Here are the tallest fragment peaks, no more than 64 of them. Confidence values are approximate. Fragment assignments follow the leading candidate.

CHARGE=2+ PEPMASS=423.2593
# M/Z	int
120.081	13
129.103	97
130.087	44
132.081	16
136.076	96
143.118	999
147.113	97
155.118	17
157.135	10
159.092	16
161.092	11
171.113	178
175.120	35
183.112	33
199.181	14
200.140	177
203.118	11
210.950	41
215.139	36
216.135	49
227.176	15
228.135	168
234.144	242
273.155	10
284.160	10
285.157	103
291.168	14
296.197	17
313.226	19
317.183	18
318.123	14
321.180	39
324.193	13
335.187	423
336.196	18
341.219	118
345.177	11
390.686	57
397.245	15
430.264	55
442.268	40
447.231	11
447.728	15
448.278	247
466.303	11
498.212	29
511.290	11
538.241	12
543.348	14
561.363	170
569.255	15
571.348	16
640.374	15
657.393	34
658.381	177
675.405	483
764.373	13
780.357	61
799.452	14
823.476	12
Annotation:
  129.103 y(1)-H2O
  130.087 y(1)-NH3
  143.118 a(2)
  147.113 y(1)
  171.113 b(2)
  199.181 internal LL-CO
  200.140 internal LN-CO
  215.139 internal LT
  216.135 y(2)-H2O
  227.176 internal LL
  228.135 internal LN
  234.144 y(2)
  285.157 b(3)
  317.183 y(3)-H2O
  341.219 internal LNL
  430.264 y(4)-H2O
  442.268 internal NLLT
  448.278 y(4)
  543.348 y(5)-H2O
  561.363 y(5)
  657.393 y(6)-H2O
  658.381 y(6)-NH3
  675.405 y(6)
Possible peptides:
- GLNLLTSK, probability 90%
PTMs: none
Formula: C37H68N10O12
Calculated monoisotopic mass: 844.5018 Da
Explained intensity: 75%
Neutral mass: 844.504 Da

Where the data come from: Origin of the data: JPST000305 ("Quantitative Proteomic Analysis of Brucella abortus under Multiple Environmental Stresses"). Organism of origin: Brucella abortus. Sample conditions: strain: 104-M; material: cells. Enzyme used for proteolysis: trypsin. Recorded on Q Exactive.